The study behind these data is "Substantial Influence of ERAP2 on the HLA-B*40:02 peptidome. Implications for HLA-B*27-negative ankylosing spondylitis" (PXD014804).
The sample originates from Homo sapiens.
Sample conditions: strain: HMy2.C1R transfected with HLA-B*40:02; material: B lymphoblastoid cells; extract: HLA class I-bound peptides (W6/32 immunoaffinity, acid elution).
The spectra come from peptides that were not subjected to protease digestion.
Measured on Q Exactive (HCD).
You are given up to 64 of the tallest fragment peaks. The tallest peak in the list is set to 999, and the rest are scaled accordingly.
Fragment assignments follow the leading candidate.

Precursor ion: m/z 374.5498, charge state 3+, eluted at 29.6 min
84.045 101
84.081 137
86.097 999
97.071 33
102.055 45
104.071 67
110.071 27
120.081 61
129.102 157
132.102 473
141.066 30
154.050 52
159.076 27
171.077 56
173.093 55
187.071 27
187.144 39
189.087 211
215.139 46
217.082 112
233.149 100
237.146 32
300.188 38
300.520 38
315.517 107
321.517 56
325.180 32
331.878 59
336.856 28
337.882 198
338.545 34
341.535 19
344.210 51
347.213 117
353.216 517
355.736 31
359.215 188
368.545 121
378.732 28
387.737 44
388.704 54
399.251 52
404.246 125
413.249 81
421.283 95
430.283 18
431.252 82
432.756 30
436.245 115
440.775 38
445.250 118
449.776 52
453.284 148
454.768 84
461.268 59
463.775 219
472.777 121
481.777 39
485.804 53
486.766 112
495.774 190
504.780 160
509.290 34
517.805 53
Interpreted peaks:
ion	m/z
E-H2O immonium	84.045
K-NH3 immonium	84.081
L/I immonium	86.097
E immonium	102.055
y1	132.102
b3^2+	173.093
a2	189.087
y2-H2O	215.139
b2	217.082
y2	233.149
parent-CH4SO^3+	353.216
parent-H2O^3+	368.545
b6^2+	388.704
y7-CH4SO^2+	421.283
b7-H2O^2+	436.245
b7^2+	445.250
y7^2+	453.284
y8-CH4SO^2+	485.804
b8-H2O^2+	486.766
b8^2+	495.774
y8-NH3^2+	509.290
y8^2+	517.805
Leading candidate: SEKRM[+15.9949]KLTL (99%)
Modified residues: oxidation on M5 | Monoisotopic mass: 1120.6274 Da | Mass error: +0.1 ppm | Matched intensity: 58% | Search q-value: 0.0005 | From protein: Poly [ADP-ribose] polymerase 1 (PARP1, P09874) | Order taken from the database: R4-K6